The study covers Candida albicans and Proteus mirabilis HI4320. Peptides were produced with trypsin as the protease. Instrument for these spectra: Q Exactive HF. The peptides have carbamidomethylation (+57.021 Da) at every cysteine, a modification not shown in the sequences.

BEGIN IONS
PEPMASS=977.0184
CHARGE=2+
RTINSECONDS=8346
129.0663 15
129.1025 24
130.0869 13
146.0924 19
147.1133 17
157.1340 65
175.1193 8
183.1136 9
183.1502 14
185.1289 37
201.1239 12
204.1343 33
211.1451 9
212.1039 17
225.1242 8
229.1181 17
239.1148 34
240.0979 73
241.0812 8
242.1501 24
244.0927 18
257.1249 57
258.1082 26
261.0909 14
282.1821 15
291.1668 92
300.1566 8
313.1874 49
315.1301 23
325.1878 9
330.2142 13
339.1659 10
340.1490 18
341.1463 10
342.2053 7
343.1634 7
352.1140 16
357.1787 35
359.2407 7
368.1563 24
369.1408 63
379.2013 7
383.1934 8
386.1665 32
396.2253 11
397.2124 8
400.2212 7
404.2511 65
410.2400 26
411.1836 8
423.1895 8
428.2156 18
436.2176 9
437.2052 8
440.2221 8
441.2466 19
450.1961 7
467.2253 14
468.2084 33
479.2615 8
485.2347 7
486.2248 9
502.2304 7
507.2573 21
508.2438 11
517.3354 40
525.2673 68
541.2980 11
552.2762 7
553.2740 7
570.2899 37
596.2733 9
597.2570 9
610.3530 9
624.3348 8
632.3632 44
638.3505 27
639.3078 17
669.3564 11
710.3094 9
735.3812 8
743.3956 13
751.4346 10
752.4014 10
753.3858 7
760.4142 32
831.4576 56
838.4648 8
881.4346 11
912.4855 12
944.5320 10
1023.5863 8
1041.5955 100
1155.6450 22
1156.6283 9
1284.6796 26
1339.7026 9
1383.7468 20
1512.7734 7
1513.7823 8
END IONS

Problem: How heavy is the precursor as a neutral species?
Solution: By the relation M = (m/z − 1.00728) × 2, M is 1952.022 Da.

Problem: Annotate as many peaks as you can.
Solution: {"y(1)-H2O": 129.1025, "y(1)-NH3": 130.0869, "y(1)": 147.1133, "a(2)": 157.1340, "int(LS-H2O)": 183.1136, "int(PL-CO)": 183.1502, "b(2)": 185.1289, "int(LS)": 201.1239, "y(2)": 204.1343, "int(PL)": 211.1451, "int(NP)": 212.1039, "int(EV)": 229.1181, "int(QE-H2O)": 240.0979, "int(IQ)": 242.1501, "int(EN)": 244.0927, "int(QQ)": 257.1249, "int(QE)": 258.1082, "int(PLA)": 282.1821, "y(3)": 291.1668, "b(3)": 313.1874, "int(AQD)": 315.1301, "int(NPL)": 325.1878, "int(QEV-H2O)": 339.1659, "int(ENP)": 341.1463, "int(DIL)": 342.2053, "int(VEN)": 343.1634, "int(QEV)": 357.1787, "int(QQE-H2O)": 368.1563, "int(QQE)": 386.1665, "int(NPLA)": 396.2253, "y(4)": 404.2511, "int(PLAQ)": 410.2400, "int(LAQD)": 428.2156, "b(4)": 441.2466, "int(QQEV)": 485.2347, "y(5)": 517.3354, "int(PLAQD)": 525.2673, "b(5)-H2O": 552.2762, "b(5)": 570.2899, "y(6)": 632.3632, "int(PLAQDI)": 638.3505, "b(6)": 669.3564, "y(7)-NH3": 743.3956, "y(7)": 760.4142, "y(8)": 831.4576, "y(10)-H2O": 1023.5863, "y(10)": 1041.5955, "y(11)": 1155.6450, "y(12)": 1284.6796, "y(13)": 1383.7468}

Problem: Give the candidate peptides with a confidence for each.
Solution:
1. AIQQEVENPLAQDILSGK | 99%

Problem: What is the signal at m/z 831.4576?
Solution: The signal at m/z 831.4576 corresponds to y(8), namely the last 8 residues (AQDILSGK), charge 1+.